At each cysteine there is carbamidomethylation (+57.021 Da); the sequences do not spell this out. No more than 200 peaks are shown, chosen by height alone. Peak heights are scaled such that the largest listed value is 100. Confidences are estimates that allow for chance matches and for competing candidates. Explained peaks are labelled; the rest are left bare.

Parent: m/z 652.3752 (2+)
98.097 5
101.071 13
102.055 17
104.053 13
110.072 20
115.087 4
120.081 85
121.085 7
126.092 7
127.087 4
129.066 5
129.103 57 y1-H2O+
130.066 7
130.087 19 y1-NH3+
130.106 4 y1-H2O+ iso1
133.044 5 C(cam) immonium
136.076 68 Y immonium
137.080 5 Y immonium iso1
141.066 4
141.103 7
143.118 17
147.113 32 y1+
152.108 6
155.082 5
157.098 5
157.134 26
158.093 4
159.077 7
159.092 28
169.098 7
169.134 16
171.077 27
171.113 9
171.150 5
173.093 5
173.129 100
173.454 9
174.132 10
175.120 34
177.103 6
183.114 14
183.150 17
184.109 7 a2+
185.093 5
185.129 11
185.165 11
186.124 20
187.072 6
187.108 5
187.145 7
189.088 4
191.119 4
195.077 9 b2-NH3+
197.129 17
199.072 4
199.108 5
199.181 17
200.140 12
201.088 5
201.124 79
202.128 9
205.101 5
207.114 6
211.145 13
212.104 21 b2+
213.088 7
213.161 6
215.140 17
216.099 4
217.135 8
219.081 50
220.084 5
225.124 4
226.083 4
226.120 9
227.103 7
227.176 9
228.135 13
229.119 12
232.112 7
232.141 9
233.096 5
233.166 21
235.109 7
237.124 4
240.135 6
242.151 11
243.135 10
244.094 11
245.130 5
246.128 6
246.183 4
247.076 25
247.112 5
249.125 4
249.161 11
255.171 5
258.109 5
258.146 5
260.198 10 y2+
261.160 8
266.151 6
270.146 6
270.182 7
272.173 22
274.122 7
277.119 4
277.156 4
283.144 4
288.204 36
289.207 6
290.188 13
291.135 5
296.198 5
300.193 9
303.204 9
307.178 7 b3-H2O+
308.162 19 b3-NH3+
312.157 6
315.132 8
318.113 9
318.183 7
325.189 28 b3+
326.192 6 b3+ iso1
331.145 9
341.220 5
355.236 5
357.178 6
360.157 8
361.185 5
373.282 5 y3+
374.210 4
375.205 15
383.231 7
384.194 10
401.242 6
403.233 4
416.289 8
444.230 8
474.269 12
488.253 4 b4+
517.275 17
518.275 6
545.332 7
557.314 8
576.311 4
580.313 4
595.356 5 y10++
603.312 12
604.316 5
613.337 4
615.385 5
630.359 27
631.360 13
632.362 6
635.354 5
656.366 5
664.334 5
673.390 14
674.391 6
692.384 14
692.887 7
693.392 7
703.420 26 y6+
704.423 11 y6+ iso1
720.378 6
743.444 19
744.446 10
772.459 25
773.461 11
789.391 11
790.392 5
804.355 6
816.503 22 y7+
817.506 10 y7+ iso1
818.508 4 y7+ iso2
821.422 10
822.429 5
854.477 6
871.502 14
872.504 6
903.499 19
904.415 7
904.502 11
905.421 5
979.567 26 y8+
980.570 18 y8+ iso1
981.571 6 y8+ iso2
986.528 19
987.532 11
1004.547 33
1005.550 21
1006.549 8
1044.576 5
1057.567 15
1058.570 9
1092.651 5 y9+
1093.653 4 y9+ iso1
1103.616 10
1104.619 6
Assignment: NPLYLGCLLIK, probability 0.99
Elemental formula: C61H102N14O15S | Monoisotopic mass: 1302.7370 Da | Precursor mass error: -0.9 ppm | Matched intensity: 19% | Precursor neutral mass: 1302.736 Da

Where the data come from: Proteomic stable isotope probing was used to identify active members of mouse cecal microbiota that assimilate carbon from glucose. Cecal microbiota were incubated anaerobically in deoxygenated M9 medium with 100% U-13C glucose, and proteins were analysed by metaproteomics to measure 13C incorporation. Recorded for this sample: organism: mouse cecal microbiota; treatment: 100% U-13C glucose labelling; medium: deoxygenated M9 medium with 0.3 g/L sodium thioglycolate; setting: anaerobic incubation. The protease here was trypsin. The fragmentation method was HCD, and the measurements were made on Orbitrap Fusion Lumos.